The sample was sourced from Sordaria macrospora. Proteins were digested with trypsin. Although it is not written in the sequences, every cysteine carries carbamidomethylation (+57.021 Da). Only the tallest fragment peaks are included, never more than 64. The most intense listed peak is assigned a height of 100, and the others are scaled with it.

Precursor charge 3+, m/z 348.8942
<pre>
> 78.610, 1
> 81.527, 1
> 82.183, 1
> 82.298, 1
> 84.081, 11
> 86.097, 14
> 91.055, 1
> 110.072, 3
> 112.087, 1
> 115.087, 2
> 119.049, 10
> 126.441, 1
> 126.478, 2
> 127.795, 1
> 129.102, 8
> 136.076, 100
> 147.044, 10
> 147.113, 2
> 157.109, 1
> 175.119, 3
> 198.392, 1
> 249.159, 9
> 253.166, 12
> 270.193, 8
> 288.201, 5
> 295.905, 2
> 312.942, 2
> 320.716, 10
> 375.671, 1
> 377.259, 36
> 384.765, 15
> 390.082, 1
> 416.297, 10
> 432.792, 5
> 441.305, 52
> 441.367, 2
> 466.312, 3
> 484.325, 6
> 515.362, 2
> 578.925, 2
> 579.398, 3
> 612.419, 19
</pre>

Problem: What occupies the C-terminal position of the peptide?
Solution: That is lysine (K).

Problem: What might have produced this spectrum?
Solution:
1. YLRPVLRK 99%

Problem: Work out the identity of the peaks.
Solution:
* 84.08 = immonium K-NH3
* 86.10 = immonium L/I
* 112.09 = immonium R-NH3
* 129.10 = y1-H2O
* 136.08 = immonium Y
* 147.11 = y1
* 249.16 = a2
* 270.19 = int. LR
* 384.77 = y6++
* 416.30 = y3
* 432.79 = y7-NH3++
* 441.31 = y7++
* 466.31 = int. LRPV
* 515.36 = y4
* 612.42 = y5

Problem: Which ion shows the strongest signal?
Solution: The signal at m/z 136.076 is annotated immonium Y: the immonium ion of tyrosine.

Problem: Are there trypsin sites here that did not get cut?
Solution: Yes, 1: after R7.